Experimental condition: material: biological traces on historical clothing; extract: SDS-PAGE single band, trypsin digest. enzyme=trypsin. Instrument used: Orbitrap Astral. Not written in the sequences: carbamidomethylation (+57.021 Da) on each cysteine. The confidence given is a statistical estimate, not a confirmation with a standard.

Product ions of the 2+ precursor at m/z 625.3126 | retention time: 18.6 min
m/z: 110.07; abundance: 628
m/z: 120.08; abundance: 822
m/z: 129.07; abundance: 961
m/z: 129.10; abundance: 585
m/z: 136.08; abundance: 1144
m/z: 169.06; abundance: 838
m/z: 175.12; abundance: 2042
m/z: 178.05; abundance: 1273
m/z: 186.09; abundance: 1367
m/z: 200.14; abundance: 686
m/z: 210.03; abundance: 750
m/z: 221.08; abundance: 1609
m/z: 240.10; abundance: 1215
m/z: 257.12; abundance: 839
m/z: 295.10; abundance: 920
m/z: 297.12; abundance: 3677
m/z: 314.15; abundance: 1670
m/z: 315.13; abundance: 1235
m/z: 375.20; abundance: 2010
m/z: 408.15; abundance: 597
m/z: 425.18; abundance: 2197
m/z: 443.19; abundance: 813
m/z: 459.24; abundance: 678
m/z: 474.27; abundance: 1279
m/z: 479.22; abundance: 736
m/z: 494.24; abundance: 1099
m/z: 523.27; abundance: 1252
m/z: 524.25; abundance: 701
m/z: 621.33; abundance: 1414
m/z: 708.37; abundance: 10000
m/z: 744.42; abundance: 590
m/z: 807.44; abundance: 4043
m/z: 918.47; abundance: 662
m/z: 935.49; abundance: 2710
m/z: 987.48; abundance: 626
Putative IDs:
1) EGQQVSFVAER - high
Modifications: none | Molecular formula: C53H84N16O19 | Theoretical neutral mass: 1248.6099 Da | Explained intensity: 75% | Bonds covered: 7 of 10 | Precursor neutral mass: 1248.611 Da
Marked peaks: [(120.08, "imm(F)"), (169.06, "b2-H2O+"), (175.12, "y1+"), (186.09, "internal-GQ"), (257.12, "internal-QQ"), (297.12, "b3-H2O+"), (314.15, "internal-GQQ"), (315.13, "b3+"), (375.20, "y3+"), (425.18, "b4-H2O+"), (443.19, "b4+"), (459.24, "y8-H2O++"), (474.27, "y4+"), (523.27, "y9-H2O++"), (524.25, "b5-H2O+"), (621.33, "y5+"), (708.37, "y6+"), (807.44, "y7+"), (918.47, "y8-NH3+"), (935.49, "y8+")]